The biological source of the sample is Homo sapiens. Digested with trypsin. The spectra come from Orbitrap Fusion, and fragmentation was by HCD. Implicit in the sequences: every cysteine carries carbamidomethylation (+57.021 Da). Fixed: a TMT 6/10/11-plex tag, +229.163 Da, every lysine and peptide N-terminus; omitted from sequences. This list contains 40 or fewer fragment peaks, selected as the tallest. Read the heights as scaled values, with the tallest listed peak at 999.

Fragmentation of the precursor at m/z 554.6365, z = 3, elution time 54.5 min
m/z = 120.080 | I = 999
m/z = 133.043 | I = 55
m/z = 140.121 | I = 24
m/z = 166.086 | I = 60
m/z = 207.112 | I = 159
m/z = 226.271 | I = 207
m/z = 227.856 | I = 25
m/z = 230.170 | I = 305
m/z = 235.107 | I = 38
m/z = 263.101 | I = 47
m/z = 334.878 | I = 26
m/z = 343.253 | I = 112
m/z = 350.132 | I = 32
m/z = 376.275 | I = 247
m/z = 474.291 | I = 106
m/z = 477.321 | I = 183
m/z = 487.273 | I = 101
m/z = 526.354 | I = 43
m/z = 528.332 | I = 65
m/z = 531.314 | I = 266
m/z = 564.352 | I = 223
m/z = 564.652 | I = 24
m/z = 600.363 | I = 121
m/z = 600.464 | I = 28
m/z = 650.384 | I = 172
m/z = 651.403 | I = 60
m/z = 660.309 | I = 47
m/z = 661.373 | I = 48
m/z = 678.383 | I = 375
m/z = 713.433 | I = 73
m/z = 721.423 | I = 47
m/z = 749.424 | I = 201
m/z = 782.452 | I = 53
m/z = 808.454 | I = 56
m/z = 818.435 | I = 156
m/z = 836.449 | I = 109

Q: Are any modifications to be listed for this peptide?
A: No, nothing to report.

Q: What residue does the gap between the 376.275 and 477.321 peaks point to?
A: The gap equals 101.046 and corresponds to threonine (T), which has a residue mass of 101.048.

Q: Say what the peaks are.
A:
immonium F 120.080
b4 678.383
intact tag 230.170
b3 531.314
y1 376.275
y3 564.352
b5 749.424
y2 477.321
a4 650.384
SF-CO internal 207.112
b6-H2O 818.435
b1 343.253
b6 836.449
b2 474.291
a6 808.454
y4-H2O 661.373
FD internal 263.101
a5 721.423
SF internal 235.107
SFD internal 350.132

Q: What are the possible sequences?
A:
#1 LMGFASFDSTK (prob. 99%)